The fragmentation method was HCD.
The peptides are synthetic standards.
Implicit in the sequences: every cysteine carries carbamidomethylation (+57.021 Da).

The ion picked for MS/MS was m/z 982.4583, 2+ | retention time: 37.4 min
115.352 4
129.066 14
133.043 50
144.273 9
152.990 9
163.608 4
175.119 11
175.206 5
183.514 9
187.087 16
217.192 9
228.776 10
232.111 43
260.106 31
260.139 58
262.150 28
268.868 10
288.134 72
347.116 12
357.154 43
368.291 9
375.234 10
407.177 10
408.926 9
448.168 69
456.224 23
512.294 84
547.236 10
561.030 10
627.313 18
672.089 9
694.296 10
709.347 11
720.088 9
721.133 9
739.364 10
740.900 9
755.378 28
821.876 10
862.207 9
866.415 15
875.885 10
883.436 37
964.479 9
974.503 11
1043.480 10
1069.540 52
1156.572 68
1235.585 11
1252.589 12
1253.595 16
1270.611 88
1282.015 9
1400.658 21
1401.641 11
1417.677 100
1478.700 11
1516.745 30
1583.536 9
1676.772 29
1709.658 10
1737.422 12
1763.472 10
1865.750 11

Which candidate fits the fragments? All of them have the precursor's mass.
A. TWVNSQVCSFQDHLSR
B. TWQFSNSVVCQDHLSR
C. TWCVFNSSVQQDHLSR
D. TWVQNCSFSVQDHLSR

C

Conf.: firm, 99%
Marked peaks: y1+ = 175.119 | y2+ = 262.150 | y3+ = 375.234 | y4+ = 512.294 | y5+ = 627.313 | y6+ = 755.378 | y7+ = 883.436 | y9+ = 1069.540 | y10+ = 1156.572 | y11+ = 1270.611 | y12+ = 1417.677 | y12++ = 709.347 | y13+ = 1516.745 | y14+ = 1676.772 | b2+ = 288.134 | b3+ = 448.168 | b4+ = 547.236 | b5+ = 694.296 | y7-NH3+ = 866.415 | y8-H2O+ = 964.479 | y11-H2O+ = 1252.589 | y11-NH3+ = 1253.595 | y12-NH3+ = 1400.658 | a2+ = 260.139 | CV-CO internal = 232.111 | CV internal = 260.106 | WC internal = 347.116 | CVF internal = 407.177 | immonium C(cam) = 133.043